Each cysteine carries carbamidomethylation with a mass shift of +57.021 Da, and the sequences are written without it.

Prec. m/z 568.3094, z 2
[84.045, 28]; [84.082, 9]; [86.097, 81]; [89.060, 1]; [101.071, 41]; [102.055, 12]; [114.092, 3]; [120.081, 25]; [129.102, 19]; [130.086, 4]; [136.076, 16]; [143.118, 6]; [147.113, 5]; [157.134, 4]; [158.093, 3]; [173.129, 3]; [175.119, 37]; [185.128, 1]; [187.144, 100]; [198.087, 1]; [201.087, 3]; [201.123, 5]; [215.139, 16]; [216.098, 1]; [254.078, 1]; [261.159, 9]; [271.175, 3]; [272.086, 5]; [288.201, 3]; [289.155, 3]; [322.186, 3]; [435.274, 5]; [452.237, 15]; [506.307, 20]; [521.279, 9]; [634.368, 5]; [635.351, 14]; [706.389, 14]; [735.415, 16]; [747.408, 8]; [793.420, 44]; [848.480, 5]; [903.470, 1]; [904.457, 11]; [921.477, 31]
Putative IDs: {"TLQSAEAFLR": "99%"}
Formula: C50H82N14O16
Calculated mass: 1134.6033 Da
Precursor mass error: +0.8 ppm
Share of listed intensity explained: 80%
Cleavages seen: 8 of 9
Protein: Membrane-bound acid phosphatase 2 (LMXM_36_2590, E9AT36)
Residues: 128-137
Precursor neutral mass: 1134.604 Da
Residues whose order the peaks leave open: T1-L2
Fragment assignments:
84.045,imm(E-H2O)
86.097,imm(L/I)
101.071,imm(Q)
102.055,imm(E)
120.081,imm(F)
158.093,y1-NH3
175.119,y1
187.144,a2
198.087,internal QS-H2O
201.087,internal AE
215.139,b2
216.098,internal QS
261.159,internal FL
271.175,y2-NH3
288.201,y2
435.274,y3
452.237,y8-H2O++
506.307,y4
635.351,y5
706.389,y6
793.420,y7
903.470,y8-H2O
904.457,y8-NH3
921.477,y8

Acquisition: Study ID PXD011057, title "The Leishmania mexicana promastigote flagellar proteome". The sample derives from Leishmania mexicana MHOM/GT/2001/U1103. Experimental condition: run type: fraction series; time: promastigote stage; material: deflagellated cell bodies; extract: detergent-soluble (1% octylglucoside supernatant); fraction: gel slice 3. Peptides were produced with trypsin as the protease. Source instrument: Q Exactive.